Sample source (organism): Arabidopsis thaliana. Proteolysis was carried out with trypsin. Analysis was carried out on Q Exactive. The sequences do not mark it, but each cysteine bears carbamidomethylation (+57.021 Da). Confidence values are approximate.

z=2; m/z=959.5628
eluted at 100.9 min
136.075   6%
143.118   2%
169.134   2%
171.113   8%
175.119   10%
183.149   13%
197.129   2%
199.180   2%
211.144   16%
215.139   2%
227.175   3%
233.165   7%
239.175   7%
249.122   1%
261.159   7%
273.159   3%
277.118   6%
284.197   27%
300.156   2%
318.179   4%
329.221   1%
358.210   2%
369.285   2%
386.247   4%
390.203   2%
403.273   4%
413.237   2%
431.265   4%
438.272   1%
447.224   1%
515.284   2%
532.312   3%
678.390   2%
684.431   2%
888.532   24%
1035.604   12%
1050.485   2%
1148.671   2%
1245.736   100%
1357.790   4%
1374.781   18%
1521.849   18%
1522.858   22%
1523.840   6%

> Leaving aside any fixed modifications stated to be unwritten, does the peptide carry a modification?
No, nothing to report.

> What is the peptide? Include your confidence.
LGLLFEPIFPILNLYR
Confidence: high

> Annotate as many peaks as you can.
1245.736 y10, 284.197 b3, 888.532 y7, 1522.858 y12 13C, 1374.781 y11, 1521.849 y12, 211.144 int. PI, 183.149 int. PI-CO, 1035.604 y8, 175.119 y1, 171.113 b2, 261.159 int. LF, 233.165 int. LF-CO, 136.075 immonium Y, 277.118 int. FE, 431.265 int. GLLF, 227.175 int. LL, 678.390 y5, 199.180 int. LL-CO, 358.210 int. PIF, 143.118 a2, 390.203 int. LFE, 438.272 int. PILN, 249.122 int. FE-CO

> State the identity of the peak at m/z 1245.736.
The identity of the m/z 1245.736 peak is y10: the last 10 residues (PIFPILNLYR), charge 1+.

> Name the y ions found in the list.
y1, y5, y7, y8, y10, y11 and y12.

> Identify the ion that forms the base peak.
It is y10 at m/z 1245.736: the last 10 residues (PIFPILNLYR), charge 1+.

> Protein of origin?
Protein TIC 20-II, chloroplastic (TIC20-II, O82251), residues 88 to 103; the same sequence is also encoded elsewhere (other genes: 1).